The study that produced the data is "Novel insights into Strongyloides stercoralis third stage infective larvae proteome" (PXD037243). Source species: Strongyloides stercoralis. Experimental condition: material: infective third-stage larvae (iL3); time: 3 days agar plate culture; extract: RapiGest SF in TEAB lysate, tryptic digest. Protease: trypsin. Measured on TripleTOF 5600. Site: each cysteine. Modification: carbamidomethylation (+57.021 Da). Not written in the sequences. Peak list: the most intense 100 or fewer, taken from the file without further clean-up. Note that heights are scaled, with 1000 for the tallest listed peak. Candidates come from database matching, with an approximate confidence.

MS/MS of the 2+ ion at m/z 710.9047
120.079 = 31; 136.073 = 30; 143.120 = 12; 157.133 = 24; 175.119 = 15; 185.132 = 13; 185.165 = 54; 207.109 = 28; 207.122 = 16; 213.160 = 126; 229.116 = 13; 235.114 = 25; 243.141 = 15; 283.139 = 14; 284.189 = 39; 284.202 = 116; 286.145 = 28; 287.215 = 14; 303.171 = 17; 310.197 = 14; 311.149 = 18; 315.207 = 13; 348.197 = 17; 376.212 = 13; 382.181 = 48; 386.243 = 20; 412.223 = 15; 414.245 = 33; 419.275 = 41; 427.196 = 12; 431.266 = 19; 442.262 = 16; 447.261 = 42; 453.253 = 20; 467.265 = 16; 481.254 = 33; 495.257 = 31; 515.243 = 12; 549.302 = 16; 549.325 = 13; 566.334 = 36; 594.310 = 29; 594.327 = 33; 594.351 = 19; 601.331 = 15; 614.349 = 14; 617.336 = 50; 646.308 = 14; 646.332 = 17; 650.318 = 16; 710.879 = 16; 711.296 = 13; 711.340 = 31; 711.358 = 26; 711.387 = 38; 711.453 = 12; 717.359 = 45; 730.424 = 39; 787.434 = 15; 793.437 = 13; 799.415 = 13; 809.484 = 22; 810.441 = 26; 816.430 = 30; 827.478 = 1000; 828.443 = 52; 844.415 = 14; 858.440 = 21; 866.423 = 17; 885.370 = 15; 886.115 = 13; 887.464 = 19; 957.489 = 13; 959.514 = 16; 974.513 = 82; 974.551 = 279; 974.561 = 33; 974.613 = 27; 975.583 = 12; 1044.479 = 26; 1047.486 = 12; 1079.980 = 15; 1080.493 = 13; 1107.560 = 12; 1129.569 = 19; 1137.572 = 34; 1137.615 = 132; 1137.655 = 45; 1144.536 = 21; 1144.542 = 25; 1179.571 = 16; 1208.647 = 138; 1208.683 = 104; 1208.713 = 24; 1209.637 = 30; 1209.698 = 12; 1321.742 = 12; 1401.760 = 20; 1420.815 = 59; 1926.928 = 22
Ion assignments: imm F 120.08 | imm Y 136.07 | y(1) 175.12 | a(2) 185.17 | b(2) 213.16 | b(3) 284.20 | internal LAY 348.20 | internal AYF 382.18 | internal PLSN 412.22 | y(7)++ 414.25 | b(4) 447.26 | a(5) 566.33 | b(5) 594.33 | y(5) 617.34 | y(6) 730.42 | y(7)-NH3 810.44 | y(7) 827.48 | y(8) 974.55 | y(9) 1137.62 | y(10) 1208.65 | y(11) 1321.74
Sequence: VLAYFPLSNLQR
Estimated confidence: confident, 99%
Competing matches: n/a
Modified residues: none; Formula: C67H105N17O17; Theoretical neutral mass: 1419.7874 Da; Error: +5.2 ppm; Share of listed intensity explained: 56%; Bonds covered: 8 of 11; Measured neutral mass: 1419.795 Da; Stretches of unproven order: S8-Q11